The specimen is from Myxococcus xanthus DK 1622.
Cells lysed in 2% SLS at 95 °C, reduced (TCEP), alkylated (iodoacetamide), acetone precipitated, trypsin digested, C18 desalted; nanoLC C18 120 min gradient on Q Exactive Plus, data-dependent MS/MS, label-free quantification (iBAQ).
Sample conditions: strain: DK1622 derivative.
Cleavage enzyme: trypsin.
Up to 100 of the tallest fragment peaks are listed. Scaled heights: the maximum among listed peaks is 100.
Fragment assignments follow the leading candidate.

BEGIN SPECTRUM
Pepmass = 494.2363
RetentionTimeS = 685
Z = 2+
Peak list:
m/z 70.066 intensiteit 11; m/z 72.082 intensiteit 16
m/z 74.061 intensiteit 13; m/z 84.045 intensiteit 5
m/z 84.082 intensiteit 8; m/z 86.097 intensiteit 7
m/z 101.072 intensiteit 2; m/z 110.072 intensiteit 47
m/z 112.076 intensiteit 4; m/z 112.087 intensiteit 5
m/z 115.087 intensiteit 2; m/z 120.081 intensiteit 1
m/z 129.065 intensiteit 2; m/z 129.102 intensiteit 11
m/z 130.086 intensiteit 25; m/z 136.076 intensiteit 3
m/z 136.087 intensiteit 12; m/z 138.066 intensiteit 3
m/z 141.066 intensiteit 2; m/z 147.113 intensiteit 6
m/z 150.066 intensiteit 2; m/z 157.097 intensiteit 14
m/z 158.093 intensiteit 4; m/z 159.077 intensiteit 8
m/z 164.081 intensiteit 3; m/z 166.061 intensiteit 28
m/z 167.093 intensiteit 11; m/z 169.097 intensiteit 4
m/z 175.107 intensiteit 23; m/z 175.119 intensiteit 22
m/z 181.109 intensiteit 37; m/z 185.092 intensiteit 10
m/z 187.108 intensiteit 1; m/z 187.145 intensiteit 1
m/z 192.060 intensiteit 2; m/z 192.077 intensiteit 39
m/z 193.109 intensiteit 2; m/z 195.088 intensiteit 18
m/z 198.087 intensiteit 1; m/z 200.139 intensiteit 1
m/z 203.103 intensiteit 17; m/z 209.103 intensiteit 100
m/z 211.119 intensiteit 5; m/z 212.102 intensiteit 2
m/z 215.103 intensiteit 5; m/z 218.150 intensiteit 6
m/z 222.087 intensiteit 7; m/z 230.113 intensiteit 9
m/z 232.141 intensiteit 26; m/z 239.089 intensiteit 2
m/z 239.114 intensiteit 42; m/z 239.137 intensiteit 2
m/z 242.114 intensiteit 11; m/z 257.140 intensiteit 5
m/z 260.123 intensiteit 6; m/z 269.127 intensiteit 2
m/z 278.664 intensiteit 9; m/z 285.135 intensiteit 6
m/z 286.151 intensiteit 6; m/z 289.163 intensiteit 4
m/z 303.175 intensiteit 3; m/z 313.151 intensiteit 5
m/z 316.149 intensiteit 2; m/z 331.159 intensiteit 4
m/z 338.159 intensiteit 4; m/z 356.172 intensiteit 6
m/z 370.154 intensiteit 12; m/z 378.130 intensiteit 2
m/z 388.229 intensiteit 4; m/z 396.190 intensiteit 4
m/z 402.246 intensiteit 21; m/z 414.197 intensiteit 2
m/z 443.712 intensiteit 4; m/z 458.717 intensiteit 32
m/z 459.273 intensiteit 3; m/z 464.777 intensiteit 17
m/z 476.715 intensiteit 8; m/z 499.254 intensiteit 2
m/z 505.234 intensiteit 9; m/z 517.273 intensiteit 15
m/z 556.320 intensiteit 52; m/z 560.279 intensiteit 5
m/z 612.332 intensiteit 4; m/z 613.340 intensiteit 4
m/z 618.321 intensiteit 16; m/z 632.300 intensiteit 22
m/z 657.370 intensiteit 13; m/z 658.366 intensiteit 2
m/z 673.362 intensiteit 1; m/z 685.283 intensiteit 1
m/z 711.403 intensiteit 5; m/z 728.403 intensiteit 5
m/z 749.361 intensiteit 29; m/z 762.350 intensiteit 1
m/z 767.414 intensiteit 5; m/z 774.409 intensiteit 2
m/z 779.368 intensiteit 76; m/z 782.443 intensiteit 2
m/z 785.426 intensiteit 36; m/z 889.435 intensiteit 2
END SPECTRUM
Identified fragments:
mz,ion
175.12,y1
303.18,y2
402.25,y3
517.27,y4
632.30,y5
779.37,y6
458.72,y7(2+)
209.10,b2
356.17,b3
158.09,y1-NH3
286.15,y2-NH3
338.16,b3-H2O
181.11,a2
378.13,int(FDD)
72.08,Imm-V
84.05,Imm-Q-NH3
101.07,Imm-Q
110.07,Imm-H
112.09,Imm-R-NH3
120.08,Imm-F
Possible identities:
- AHFDDVQR 99%
Monoisotopic mass: 986.4570 Da
Bond coverage: 7 of 7
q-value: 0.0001
From protein: Histidine--tRNA ligase (hisS, Q1D613)
Organism: Myxococcus xanthus
Precursor neutral mass: 986.458 Da
Stretches of unproven order: none
Probable co-eluting peptide: TTGATPAVGGR, 2+, precursor 494.26. Ions: b2 203.10, y2 232.14, b3 260.12, y3 289.16, b4 331.16, y4 388.23, y6 556.32, y7 657.37, y8 728.40, y9 785.43